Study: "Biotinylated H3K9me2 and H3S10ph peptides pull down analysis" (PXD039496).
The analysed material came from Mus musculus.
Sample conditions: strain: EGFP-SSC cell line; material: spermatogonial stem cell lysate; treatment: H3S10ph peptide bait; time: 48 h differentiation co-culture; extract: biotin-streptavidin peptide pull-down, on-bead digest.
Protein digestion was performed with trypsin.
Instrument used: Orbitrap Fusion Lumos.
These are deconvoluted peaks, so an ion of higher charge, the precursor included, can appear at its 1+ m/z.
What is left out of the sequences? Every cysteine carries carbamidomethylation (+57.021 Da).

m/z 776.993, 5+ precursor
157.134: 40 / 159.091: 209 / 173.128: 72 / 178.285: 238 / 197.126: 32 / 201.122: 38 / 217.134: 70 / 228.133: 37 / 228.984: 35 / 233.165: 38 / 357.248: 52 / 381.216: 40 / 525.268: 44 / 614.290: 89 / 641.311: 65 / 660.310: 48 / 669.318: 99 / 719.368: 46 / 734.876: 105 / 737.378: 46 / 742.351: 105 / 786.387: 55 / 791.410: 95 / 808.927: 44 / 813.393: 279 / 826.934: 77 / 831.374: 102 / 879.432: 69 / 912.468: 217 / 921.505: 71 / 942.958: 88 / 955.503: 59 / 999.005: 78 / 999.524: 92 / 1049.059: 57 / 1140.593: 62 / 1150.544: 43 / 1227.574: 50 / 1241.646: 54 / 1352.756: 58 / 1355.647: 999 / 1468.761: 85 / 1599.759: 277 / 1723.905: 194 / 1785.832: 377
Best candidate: EAHGLHGEPGLEQPFWVSSVAALLNTDLVATGSHNAR
Probability correct: 0.90
Molecular formula: C171H262N50O54 | Theoretical neutral mass: 3879.9292 Da | Explained intensity: 76% | Source protein: U3 small nucleolar RNA-interacting protein 2 (Rrp9, Q91WM3) | Position in protein: 363-399 | Taxon: Mus musculus | Stretches of unproven order: E1-E8, P9-E12, P14-F15, S19-V20, L24-N25, D27-L28, G32-R37
What each peak is: 159.091 = imm. W, 228.133 = int LN, 525.268 = int PGLEQ, 614.290 = b12++, 641.311 = y6+, 669.318 = b13-H2O++, 734.876 = y14++, 742.351 = y7+, 791.410 = y15++, 813.393 = y8+, 826.934 = y16++, 831.374 = b8+, 912.468 = y9+, 942.958 = b17++, 955.503 = y19++, 999.005 = y20++, 1140.593 = y11+, 1150.544 = b22++, 1227.574 = b12+, 1241.646 = y12+, 1355.647 = b13+, 1468.761 = y14+, 1599.759 = b15+, 1723.905 = y17+, 1785.832 = b16+